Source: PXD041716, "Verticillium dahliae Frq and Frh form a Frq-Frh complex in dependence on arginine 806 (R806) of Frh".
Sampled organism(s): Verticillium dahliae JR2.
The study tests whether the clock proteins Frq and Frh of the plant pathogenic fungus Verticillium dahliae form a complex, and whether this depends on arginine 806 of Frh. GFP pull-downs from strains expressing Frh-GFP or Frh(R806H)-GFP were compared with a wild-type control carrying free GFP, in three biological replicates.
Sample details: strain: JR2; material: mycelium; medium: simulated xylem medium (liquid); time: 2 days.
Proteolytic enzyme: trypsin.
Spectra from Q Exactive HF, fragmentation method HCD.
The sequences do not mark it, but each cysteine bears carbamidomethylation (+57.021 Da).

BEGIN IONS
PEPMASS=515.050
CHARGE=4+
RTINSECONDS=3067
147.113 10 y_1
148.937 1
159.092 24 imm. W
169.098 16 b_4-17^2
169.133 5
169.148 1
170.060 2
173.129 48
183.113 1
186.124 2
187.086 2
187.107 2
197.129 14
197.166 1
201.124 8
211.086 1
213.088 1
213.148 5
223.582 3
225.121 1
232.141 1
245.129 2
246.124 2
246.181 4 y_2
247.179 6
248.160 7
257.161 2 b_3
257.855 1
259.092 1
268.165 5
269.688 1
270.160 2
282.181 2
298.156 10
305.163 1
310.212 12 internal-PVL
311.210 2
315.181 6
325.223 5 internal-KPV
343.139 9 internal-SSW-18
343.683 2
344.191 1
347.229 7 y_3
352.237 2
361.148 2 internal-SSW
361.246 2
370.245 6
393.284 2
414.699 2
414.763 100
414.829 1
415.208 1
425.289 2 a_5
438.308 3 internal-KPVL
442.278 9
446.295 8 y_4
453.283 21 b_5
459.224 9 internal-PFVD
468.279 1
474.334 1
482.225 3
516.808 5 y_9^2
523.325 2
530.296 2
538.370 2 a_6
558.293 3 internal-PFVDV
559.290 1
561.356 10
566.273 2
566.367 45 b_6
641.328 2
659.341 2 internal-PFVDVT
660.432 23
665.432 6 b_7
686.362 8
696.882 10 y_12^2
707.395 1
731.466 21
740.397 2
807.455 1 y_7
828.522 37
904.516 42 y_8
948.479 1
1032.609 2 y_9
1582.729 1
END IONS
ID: AGKPVLVSSWKPFVDVTVK
How sure: 99%
Mods: none; Chemical formula: C98H157N23O25; Share of listed intensity explained: 39%; Bonds covered: 11 of 18; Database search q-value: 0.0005; Protein: DUF2264 domain-containing protein (BJF96_g5949, A0AA44WH39); Location: 477-495; Taxon: Verticillium dahliae